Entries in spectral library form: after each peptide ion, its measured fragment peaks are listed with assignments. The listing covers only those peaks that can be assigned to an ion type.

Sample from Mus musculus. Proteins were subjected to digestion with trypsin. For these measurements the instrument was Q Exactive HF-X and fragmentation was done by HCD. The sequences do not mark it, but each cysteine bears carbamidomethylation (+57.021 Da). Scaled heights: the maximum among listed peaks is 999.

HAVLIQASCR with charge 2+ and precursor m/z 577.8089
• [101.072,99] <Imm-Q>
• [110.072,999] <Imm-H>
• [159.077,87] <AS internal>
• [175.120,125] <y1>
• [181.109,251] <a2>
• [209.104,841] <b2>
• [290.161,232] <b3-H2O>
• [308.172,241] <b3>
• [415.218,53] <y7-H2O^2>
• [421.255,140] <b4>
• [493.218,69] <y4>
• [534.342,52] <b5>
• [621.277,247] <y5>
• [734.364,193] <y6>
• [847.451,412] <y7>
• [946.514,645] <y8>
• [1017.549,323] <y9>
Assignment confidence: very strong, 99%

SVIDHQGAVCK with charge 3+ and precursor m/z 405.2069
• [110.072,449] <Imm-H>
• [129.102,326] <y1-H2O>
• [130.086,89] <y1-NH3>
• [133.043,70] <Imm-C(cam)>
• [147.113,188] <y1>
• [159.113,999] <a2>
• [187.108,168] <b2>
• [307.145,195] <y2>
• [366.175,94] <IDH internal>
• [400.196,242] <y7^2>
• [457.712,163] <y8^2>
• [477.247,88] <y4>
• [514.255,272] <y9^2>
• [534.268,154] <y5>
• [662.325,76] <y6>
Assignment confidence: very strong, 99%